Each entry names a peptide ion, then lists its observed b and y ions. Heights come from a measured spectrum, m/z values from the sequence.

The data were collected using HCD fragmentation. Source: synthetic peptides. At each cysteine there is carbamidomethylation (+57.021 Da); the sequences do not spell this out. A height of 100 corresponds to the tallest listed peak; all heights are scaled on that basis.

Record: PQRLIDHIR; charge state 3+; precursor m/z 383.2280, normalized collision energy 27
175.119:19 [y_1]
191.614:6 [b_3^2]
213.135:17 [y_3^2]
226.119:3 [b_2]
248.156:10 [b_4^2]
270.648:4 [y_4^2]
288.203:17 [y_2]
304.698:4 [b_5^2]
362.211:25 [b_6^2]
382.220:9 [b_3]
383.732:2 [y_6^2]
425.262:55 [y_3]
430.741:7 [b_7^2]
461.783:14 [y_7^2]
495.304:12 [b_4]
525.812:100 [y_8^2]
540.289:31 [y_4]
608.388:4 [b_5]
653.373:5 [y_5]
723.415:14 [b_6]
766.457:3 [y_6]

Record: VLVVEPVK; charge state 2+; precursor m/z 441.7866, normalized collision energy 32
147.113:14 [y_1]
213.160:50 [b_2]
246.181:5 [y_2]
312.228:4 [b_3]
335.710:1 [y_6^2]
343.234:100 [y_3]
472.277:15 [y_4]
571.345:36 [y_5]
670.413:83 [y_6]
783.497:21 [y_7]

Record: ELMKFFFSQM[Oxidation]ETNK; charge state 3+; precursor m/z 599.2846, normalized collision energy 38
147.113:49 [y_1]
243.134:41 [b_2]
261.156:79 [y_2]
362.203:100 [y_3]
374.174:6 [b_3]
383.674:5 [y_6^2]
491.246:68 [y_4]
502.269:8 [b_4]
638.281:83 [y_5]
649.338:19 [b_5]
766.340:19 [y_6]
796.406:16 [b_6]
853.372:46 [y_7]
1000.440:11 [y_8]
1030.507:3 [b_8]
1147.509:6 [y_9]
1294.577:5 [y_10]

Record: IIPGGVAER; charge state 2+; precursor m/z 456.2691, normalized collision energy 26
175.119:1 [y_1]
227.175:7 [b_2]
343.185:100 [y_7^2]
375.199:2 [y_3]
531.289:4 [y_5]
588.310:11 [y_6]
685.363:40 [y_7]

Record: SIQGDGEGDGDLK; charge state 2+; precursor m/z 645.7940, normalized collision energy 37
147.113:53 [y_1]
201.123:46 [b_2]
260.197:100 [y_2]
329.182:10 [b_3]
375.224:10 [y_3]
432.245:68 [y_4]
547.272:21 [y_5]
604.294:91 [y_6]
733.336:12 [y_7]
790.358:74 [y_8]
905.385:18 [y_9]
962.406:64 [y_10]
1090.465:10 [y_11]